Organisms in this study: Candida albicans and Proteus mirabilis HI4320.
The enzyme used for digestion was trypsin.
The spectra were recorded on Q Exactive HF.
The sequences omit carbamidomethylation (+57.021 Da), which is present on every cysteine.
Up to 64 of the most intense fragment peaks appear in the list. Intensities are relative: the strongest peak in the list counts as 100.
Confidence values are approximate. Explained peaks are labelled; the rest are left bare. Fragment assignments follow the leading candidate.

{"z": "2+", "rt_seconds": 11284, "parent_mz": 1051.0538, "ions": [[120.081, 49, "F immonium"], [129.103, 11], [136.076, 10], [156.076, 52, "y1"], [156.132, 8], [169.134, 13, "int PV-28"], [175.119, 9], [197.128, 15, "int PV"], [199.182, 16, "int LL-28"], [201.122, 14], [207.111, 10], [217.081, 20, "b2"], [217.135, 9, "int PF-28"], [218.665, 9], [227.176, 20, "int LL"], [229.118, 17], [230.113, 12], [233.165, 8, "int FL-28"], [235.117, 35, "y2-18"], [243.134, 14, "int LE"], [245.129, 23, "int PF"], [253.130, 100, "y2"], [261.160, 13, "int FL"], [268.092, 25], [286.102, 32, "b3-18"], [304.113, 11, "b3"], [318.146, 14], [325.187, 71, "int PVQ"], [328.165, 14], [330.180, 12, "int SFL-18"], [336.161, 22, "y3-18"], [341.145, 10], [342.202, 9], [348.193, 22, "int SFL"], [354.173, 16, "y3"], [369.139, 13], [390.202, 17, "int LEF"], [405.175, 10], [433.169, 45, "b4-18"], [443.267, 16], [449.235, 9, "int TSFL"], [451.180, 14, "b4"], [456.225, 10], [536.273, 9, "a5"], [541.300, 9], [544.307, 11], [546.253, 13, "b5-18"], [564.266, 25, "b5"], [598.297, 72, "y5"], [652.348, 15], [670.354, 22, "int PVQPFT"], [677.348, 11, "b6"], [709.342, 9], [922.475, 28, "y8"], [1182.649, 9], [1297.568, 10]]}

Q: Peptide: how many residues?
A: The peptide is 18 residues long.

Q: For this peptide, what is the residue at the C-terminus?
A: Histidine (H).

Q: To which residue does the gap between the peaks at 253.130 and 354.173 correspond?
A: It works out to 101.043, which fits threonine (T) (residue mass 101.048).

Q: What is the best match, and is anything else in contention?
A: {"DTSFLLLEFLPVQPFTPH": 0.99}

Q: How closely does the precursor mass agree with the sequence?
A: The theoretical value, m/z 1051.0539, yields a relative error of -0.1 ppm.